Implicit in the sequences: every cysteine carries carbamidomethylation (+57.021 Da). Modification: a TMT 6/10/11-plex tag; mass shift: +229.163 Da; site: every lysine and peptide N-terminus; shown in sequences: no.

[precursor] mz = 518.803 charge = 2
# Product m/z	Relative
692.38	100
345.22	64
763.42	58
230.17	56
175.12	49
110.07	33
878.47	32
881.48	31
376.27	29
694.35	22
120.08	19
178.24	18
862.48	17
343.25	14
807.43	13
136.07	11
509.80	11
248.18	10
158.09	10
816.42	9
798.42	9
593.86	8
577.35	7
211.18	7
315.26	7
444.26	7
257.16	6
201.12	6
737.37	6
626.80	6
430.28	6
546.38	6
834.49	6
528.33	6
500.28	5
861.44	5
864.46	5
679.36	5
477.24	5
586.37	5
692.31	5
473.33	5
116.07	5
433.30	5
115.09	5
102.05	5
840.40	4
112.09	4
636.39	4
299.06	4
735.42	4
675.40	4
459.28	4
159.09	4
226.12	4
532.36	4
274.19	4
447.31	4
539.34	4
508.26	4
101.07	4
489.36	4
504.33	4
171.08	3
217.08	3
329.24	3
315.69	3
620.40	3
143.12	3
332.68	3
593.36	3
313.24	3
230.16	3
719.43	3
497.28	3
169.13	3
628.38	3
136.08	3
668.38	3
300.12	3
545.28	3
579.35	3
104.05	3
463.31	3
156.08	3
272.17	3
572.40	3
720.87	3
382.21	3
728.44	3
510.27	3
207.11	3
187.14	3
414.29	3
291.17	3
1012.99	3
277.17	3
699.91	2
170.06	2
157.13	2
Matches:
- LSFDAVR	fairly high, 95%
Monoisotopic mass: 1035.5916 Da | Intensity explained: 50% | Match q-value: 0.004 | Source protein: SAM domain-containing protein (STIM1, A0ABI7ZNF4) | Species: Felis catus | Measured neutral mass: 1035.591 Da | Order taken from the database: none
Matched peaks: b4 692.38; y3 345.22; b5 763.42; cleaved tag 230.17; y1 175.12; y6 694.35; imm. F 120.08; b6 862.48; b1 343.25; precursor-H2O++ 509.80; y1-NH3 158.09; b3 577.35; a1 315.26; y2-NH3 257.16; b2 430.28; a6 834.49; imm. R-NH3 112.09; a5 735.42; y2 274.19

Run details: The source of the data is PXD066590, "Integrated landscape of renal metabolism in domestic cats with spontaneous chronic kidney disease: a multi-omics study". Sampled organism(s): Felis catus. The protein sample was treated with trypsin for digestion. The experiment used Orbitrap Fusion Lumos as its mass spectrometer.